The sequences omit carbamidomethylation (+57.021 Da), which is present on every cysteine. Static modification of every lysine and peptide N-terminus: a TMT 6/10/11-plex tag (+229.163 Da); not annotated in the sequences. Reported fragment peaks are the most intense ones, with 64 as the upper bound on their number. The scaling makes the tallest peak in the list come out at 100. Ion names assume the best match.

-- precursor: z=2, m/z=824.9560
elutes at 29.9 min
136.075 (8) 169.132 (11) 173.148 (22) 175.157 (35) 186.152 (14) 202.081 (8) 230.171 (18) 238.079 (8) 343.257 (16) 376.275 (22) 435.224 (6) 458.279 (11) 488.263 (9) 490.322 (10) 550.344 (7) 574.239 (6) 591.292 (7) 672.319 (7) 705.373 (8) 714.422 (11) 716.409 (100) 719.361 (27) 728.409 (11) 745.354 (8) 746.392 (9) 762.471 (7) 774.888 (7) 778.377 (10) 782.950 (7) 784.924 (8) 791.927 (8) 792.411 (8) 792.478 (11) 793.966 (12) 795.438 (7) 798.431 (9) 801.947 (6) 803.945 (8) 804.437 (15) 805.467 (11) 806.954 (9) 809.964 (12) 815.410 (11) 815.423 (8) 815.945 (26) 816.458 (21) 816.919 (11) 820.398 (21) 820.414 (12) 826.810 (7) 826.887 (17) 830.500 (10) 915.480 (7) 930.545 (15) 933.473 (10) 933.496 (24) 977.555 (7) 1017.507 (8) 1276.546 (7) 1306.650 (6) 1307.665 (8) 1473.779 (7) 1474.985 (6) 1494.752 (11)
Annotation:
- 376.28: y1
- 490.32: y2
- 716.41: y4
- 930.55: y6
- 1306.65: y9
- 343.26: b1
- 458.28: b2
- 719.36: b4
- 820.41: b5
- 933.50: b6
- 915.48: b6-H2O
- 792.41: a5
- 815.95: precursor-H2O++
- 230.17: intact tag
Ranking:
1. IDCTTIPENK	very strong
Elemental formula: C65[13C]8H123N15[15N]2O23S; Monoisotopic mass: 1647.8908 Da; Error: +4.1 ppm; Cleavages seen: 7 of 9; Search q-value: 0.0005

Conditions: Sample conditions: organism: Haematococcus pluvialis; material: extracellular vesicles from culture medium; treatment: high light (350 µmol/m2/s) and sodium acetate (45 mM) stress; extract: exosome protein extraction kit, tryptic peptides; method: TMT labelling, HPLC fractionation, LC-MS/MS. Digest: trypsin.